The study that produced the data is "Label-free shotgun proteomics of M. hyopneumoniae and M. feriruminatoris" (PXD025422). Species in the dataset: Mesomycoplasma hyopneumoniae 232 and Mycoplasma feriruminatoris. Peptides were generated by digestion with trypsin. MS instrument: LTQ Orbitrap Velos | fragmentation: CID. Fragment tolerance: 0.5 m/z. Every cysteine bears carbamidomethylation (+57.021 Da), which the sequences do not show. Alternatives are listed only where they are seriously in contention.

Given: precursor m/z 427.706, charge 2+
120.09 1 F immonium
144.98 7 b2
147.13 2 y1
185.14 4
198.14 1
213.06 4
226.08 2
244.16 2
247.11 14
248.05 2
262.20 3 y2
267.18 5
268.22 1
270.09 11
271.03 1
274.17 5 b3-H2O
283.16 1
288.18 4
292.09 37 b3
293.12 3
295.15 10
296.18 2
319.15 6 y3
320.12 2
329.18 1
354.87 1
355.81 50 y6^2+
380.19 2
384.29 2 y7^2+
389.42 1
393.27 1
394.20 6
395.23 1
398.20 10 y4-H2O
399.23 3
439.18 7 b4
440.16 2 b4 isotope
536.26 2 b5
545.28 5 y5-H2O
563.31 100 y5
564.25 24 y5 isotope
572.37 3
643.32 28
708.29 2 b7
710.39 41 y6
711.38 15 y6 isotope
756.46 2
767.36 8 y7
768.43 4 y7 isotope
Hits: {"SGFFPGDK": 0.99}
Elemental formula: C40H55N9O12; Share of listed intensity explained: 74%; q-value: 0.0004; From protein: Protein p97 cilium adhesin (P97, Q601L9); Position in protein: 359-366; Observed mass: 853.397 Da